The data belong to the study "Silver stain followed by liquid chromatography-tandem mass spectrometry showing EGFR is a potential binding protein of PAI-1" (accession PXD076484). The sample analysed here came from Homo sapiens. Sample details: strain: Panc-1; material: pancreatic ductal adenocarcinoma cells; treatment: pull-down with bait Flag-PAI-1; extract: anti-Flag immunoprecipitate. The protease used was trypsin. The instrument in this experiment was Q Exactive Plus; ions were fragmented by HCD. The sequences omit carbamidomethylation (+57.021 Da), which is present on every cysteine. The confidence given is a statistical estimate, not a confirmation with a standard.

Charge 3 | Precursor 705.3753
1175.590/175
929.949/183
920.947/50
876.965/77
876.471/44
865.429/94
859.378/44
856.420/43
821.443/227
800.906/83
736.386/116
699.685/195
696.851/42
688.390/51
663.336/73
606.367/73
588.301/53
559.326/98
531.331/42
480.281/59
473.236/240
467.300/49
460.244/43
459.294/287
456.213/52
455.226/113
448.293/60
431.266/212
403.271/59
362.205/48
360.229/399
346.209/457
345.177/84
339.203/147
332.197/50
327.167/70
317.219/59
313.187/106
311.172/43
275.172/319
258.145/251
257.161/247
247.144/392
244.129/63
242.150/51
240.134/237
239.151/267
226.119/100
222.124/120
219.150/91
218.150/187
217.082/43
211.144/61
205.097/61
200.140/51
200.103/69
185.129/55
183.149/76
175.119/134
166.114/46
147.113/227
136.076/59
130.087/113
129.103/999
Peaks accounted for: 129.103: y1-H2O; 473.236: b4; 821.443: y14^2+; 147.113: y1; 218.150: y2; 1175.590: y10; 339.203: internal QPL; 130.087: y1-NH3; 455.226: b4-H2O; 313.187: internal KPS; 345.177: b3; 876.965: y15-NH3^2+; 327.167: b3-H2O; 317.219: y3; 136.076: imm(Y); 480.281: y4; 588.301: y10^2+; 456.213: b4-NH3; 200.140: y2-H2O; 467.300: internal KQPL; 876.471: y15-H2O^2+; 217.082: b2
Best hit: TDKQPLQKPSHCTIYVAK
Confidence in the match: fairly confident, 90%
Molecular formula: C93H152N26O28S
Intensity explained: 37%
Cleavages seen: 8 of 17
Protein: Leucine--tRNA ligase, cytoplasmic (LARS1, Q9P2J5)
Residues: 925-942